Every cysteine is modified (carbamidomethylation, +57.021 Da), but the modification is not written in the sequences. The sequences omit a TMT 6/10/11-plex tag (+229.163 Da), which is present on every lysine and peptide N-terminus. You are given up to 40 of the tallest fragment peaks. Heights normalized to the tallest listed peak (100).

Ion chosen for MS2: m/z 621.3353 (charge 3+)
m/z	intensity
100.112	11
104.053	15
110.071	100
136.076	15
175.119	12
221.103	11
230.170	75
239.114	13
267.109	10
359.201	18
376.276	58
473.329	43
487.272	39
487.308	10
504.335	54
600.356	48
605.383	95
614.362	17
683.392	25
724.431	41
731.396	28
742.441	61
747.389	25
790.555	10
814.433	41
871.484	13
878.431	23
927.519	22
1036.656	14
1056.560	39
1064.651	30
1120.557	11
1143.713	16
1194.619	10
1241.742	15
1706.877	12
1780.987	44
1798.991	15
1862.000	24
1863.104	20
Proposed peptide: EQIMM[Oxidation]LEHTQK
Confidence in the match: 0.65
Other contenders: EQIM[Oxidation]MLEHTQK 0.30
From protein: Guanylate-binding protein 6 (GBP6, Q6ZN66)
Residues: 544-554
Taxon: Homo sapiens
Measured neutral mass: 1860.984 Da
Matched peaks (first sequence): immonium M 104.053, immonium H 110.071, internal-HT-H2O 221.103, intact tag 230.170, internal-HT 239.114, internal-EH 267.109, y1 376.276, b2 487.272, y2-NH3 487.308, y2 504.335, b3 600.356, y3 605.383, y4-H2O 724.431, b4 731.396, y4 742.441, b5-CH4SO 814.433, y5 871.484, b5 878.431, b6-CH4SO 927.519, b7-CH4SO 1056.560, b7 1120.557, precursor 1862.000

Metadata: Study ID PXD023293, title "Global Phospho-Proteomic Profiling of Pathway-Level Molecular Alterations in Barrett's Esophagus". The sample was taken from Homo sapiens. Sample conditions: material: esophageal biopsy; multiplexed: Barrett's esophagus, paired adjacent normal and non-Barrett's control biopsies. Proteolysis: trypsin. Spectra from Q Exactive HF-X. Note that fragments of known charge are reported as if singly charged.